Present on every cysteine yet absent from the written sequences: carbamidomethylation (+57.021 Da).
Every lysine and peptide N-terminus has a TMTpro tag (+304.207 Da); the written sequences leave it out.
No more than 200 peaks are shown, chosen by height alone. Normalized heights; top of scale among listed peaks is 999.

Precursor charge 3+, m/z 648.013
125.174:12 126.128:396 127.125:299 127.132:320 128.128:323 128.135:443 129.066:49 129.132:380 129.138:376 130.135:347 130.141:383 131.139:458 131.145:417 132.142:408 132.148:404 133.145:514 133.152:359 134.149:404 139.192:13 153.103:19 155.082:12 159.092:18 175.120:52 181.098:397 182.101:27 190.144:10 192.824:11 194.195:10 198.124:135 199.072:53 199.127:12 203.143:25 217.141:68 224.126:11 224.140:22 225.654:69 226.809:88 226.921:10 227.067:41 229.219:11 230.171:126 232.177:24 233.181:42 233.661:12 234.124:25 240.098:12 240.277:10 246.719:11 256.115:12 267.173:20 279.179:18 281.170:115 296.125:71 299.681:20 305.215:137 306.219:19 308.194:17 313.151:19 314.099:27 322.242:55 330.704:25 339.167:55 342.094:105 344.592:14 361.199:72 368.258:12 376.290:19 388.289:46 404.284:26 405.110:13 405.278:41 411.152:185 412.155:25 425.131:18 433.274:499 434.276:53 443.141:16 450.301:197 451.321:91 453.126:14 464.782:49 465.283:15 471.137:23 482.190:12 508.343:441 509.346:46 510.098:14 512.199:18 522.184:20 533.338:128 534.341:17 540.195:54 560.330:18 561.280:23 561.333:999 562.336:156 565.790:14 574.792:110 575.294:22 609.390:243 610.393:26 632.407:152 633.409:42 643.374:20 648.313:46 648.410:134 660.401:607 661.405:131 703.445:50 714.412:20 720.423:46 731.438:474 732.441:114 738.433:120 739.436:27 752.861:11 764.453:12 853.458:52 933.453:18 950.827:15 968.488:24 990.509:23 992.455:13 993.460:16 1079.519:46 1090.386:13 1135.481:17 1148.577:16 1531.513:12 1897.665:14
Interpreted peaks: 451.321 (y1 +K), 508.343 (y2 +G), 433.274 (b1 +Q), 561.333 (b3 +AG), 660.401 (b4 +V), 643.374 (b4-NH3), 405.278 (a1), 533.338 (a3), 632.407 (a4), 305.215 (intact tag), 126.128 (reporter ion), 127.125 (reporter ion), 127.132 (reporter ion), 128.128 (reporter ion), 128.135 (reporter ion), 129.132 (reporter ion), 129.138 (reporter ion), 130.135 (reporter ion), 130.141 (reporter ion), 131.139 (reporter ion), 131.145 (reporter ion), 132.142 (reporter ion), 132.148 (reporter ion), 133.145 (reporter ion), 133.152 (reporter ion), 134.149 (reporter ion), 306.219 (intact tag isotope), 434.276 (b1 isotope), 509.346 (y2 isotope), 534.341 (a3 isotope), 562.336 (b3 isotope), 633.409 (a4 isotope), 661.405 (b4 isotope)
ID: QAGVGELEACDGK (confidence 90%)
Modifications: only the fixed ones
Backbone bonds with an ion: 5 of 12
Taxon: Rattus norvegicus
Order not shown by the fragments: A2-G3, G5-D11

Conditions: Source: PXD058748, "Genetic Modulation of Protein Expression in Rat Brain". The sample was sourced from Rattus norvegicus. Conditions of this sample: material: whole brain. Protein digestion was performed with trypsin. Spectra were acquired by HCD fragmentation; the instrument was Orbitrap Fusion.